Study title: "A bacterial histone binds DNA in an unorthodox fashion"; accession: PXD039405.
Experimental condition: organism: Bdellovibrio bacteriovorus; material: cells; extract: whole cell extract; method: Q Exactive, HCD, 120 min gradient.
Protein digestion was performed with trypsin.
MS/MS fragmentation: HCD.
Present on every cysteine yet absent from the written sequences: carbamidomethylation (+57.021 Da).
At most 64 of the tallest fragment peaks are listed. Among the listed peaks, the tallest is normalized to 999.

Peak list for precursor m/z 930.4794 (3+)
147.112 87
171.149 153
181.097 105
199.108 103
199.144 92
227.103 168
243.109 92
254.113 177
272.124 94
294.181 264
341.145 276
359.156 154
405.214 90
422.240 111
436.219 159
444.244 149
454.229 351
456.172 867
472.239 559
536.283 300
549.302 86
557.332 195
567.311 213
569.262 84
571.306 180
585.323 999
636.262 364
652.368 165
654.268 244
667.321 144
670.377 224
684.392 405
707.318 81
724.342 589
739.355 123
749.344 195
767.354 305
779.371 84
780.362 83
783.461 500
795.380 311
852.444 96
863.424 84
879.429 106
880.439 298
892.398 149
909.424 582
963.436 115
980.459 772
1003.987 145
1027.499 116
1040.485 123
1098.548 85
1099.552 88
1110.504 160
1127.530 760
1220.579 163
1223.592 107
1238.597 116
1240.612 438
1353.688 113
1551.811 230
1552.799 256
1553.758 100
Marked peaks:
ion	m/z
y1	147.112
y2	294.181
y3	422.240
y4	536.283
y5	667.321
y6	724.342
y7	795.380
y8	909.424
y9	980.459
y10	1127.530
y11	1240.612
y12	1353.688
y14	1551.811
y18 2+	1003.987
b2	199.144
b7	670.377
b8	783.461
y3-NH3	405.214
y6-NH3	707.318
y8-NH3	892.398
y9-NH3	963.436
y10-NH3	1110.504
y11-NH3	1223.592
b7-H2O	652.368
a2	171.149
int. PT-H2O	181.097
int. PT	199.108
int. PE	227.103
int. NQ	243.109
int. PSS-H2O	254.113
int. PSS	272.124
int. PEN	341.145
int. PSSS	359.156
int. IPEN	454.229
int. PEND	456.172
int. PSSSL	472.239
int. PSSSLI	585.323
int. PENDPT	654.268
Best match: VVPSSSLIPENDPTLLFANAGMNQFK (0.99)
Molecular formula: C125H197N31O39S
Monoisotopic mass: 2788.4106 Da
Protein: Alanine--tRNA ligase (alaS, P61698)
Location: 21-46
Taxon: Bdellovibrio bacteriovorus
Order taken from the database: P3-L7, P9-D12, P13-T14